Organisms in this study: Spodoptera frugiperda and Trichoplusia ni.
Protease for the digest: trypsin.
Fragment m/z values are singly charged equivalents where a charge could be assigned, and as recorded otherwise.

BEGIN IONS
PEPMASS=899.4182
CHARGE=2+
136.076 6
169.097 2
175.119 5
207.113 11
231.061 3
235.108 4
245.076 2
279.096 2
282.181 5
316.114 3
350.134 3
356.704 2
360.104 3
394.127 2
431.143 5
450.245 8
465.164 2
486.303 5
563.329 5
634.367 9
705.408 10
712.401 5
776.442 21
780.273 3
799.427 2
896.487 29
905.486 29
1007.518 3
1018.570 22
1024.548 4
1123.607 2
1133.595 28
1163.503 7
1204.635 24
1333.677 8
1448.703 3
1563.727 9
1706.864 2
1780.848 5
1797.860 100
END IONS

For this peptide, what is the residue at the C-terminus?
Arginine (R).

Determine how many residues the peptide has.
17 residues.

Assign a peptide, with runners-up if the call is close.
AYDDEADLEAAALGFAR
Confidence: confident, 99%
Other contenders: none close

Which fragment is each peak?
{"905.49": "y9", "1133.60": "y11", "1204.64": "y12", "1018.57": "y10", "776.44": "y8", "207.11": "a2", "705.41": "y7", "634.37": "y6", "1563.73": "y15", "1333.68": "y13", "450.25": "y4", "136.08": "immonium Y", "431.14": "internal DDEA", "175.12": "y1", "563.33": "y5", "235.11": "b2", "316.11": "internal DEA", "360.10": "internal DDE", "1448.70": "y14", "231.06": "internal DD", "350.13": "b3", "780.27": "b7", "394.13": "internal YDD", "245.08": "internal DE", "465.16": "b4", "279.10": "internal YD"}